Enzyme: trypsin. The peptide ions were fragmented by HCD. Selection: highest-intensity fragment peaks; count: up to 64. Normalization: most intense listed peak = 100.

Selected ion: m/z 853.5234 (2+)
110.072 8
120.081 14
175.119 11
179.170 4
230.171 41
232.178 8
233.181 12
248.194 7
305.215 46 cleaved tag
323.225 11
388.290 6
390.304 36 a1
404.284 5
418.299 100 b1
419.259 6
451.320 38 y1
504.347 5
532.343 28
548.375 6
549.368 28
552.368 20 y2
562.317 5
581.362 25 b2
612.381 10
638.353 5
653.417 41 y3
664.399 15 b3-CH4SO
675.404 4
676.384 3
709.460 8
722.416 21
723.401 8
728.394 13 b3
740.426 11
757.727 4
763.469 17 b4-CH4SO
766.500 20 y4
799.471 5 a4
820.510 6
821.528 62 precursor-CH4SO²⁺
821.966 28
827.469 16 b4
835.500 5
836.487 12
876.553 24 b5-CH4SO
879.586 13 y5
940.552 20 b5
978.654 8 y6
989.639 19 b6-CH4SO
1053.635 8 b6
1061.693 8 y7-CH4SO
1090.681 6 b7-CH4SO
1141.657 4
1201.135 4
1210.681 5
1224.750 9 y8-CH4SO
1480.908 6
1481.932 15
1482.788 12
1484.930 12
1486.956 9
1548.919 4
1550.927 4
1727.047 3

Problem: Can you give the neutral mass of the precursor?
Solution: M = (m/z − 1.00728) × 2 = 1705.032 Da.

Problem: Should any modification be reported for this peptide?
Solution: Yes, the peptide has a TMTpro tag on the N-terminus, oxidation on M3 and a TMTpro tag on K9.

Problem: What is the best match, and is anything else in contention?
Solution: [+304.2071]-LYM[+15.9949]VLITTK[+304.2071]
Certainty: firm, 99%

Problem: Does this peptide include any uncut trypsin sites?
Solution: Missed cleavages: none.